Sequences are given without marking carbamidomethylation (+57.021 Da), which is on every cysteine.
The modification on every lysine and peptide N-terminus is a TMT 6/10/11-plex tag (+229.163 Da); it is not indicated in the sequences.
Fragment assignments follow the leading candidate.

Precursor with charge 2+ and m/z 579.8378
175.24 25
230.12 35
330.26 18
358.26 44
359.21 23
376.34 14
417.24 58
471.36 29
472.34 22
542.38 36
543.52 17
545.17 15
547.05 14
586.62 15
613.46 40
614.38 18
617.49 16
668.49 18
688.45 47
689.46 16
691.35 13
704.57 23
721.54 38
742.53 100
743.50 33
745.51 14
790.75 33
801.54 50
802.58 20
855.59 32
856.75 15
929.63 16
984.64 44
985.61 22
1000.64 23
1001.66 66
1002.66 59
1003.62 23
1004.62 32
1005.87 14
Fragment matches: 175.24 = y1 +R; 417.24 = y3 +LE; 617.49 = y5 +AE; 688.45 = y6 +A; 801.54 = y7 +L; 358.26 = b1 +Q; 471.36 = b2 +L; 542.38 = b3 +A; 613.46 = b4 +A; 742.53 = b5 +E; 855.59 = b6 +L; 984.64 = b7 +E; 330.26 = a1; 543.52 = b3 13C; 614.38 = b4 13C; 689.46 = y6 13C; 743.50 = b5 13C; 802.58 = y7 13C; 856.75 = b6 13C; 985.61 = b7 13C
Candidates, best first:
1. QLAAELER	very strong, 99%
Theoretical neutral mass: 1157.6607 Da
Intensity explained: 57%
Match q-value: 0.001
Observed mass: 1157.661 Da
Stretches of unproven order: none

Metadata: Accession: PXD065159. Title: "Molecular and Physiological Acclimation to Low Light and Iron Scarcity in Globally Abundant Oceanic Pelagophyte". Sample source (organism): Pelagomonas calceolata. The sample: strain: CCMP1756; material: cells; medium: Aquil synthetic seawater; mixed conditions: iron replete, deplete and resupply at high and low light, day and night, plus pooled reference; fraction: 3. Proteolysis was carried out with trypsin. Spectra from LTQ Orbitrap Velos, fragmentation method CID. Fragment m/z values are accurate only to about 0.5.